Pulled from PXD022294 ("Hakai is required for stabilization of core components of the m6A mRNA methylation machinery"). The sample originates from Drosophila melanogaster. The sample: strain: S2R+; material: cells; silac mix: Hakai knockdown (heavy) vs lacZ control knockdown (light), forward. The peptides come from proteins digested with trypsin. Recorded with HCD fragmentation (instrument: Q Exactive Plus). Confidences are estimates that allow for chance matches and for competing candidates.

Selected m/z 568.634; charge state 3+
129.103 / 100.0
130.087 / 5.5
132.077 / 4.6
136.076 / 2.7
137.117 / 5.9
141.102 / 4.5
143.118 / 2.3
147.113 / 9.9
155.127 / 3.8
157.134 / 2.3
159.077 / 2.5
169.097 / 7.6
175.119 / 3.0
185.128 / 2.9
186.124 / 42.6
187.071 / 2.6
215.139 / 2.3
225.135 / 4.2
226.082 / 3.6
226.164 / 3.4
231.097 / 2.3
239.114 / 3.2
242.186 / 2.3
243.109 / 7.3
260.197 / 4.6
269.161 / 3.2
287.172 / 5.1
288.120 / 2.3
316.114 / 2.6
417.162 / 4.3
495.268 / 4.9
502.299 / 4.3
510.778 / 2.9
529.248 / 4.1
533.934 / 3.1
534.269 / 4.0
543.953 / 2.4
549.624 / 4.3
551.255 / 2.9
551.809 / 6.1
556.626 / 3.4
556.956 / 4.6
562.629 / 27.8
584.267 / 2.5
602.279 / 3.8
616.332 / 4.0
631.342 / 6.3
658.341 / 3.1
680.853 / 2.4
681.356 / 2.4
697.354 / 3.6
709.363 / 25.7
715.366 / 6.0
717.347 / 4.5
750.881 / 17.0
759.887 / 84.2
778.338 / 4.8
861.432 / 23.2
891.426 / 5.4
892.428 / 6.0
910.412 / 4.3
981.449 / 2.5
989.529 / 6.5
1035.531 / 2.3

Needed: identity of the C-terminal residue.
K (lysine).

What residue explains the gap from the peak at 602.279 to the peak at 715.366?
The spacing of 113.087 matches leucine or isoleucine (L/I), whose residue mass is 113.084.

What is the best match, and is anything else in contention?
GKTGEELKTEENQLK (0.99)

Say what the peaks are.
m/z 129.103: y1-H2O+
m/z 759.887: y13++
m/z 186.124: b2+
m/z 562.629: precursor-H2O+++
m/z 709.363: y12++
m/z 861.432: y7+
m/z 750.881: y13-H2O++
m/z 147.113: y1+
m/z 169.097: b2-NH3+
m/z 243.109: internal-NQ
m/z 989.529: y8+
m/z 631.342: y5+
m/z 551.809: y9++
m/z 715.366: b7+
m/z 130.087: y1-NH3+
m/z 287.172: b3+
m/z 495.268: y8++
m/z 260.197: y2+
m/z 417.162: internal-TGEE
m/z 549.624: y14+++
m/z 502.299: y4+
m/z 616.332: y10++
m/z 602.279: b6+
m/z 697.354: b7-H2O+
m/z 269.161: b3-H2O+
m/z 187.071: internal-GE
m/z 316.114: internal-GEE
m/z 584.267: b6-H2O+
m/z 159.077: internal-TG
m/z 681.356: y11++ iso1
m/z 680.853: y11++
m/z 242.186: y2-H2O+
m/z 288.120: internal-TGE
m/z 231.097: internal-TE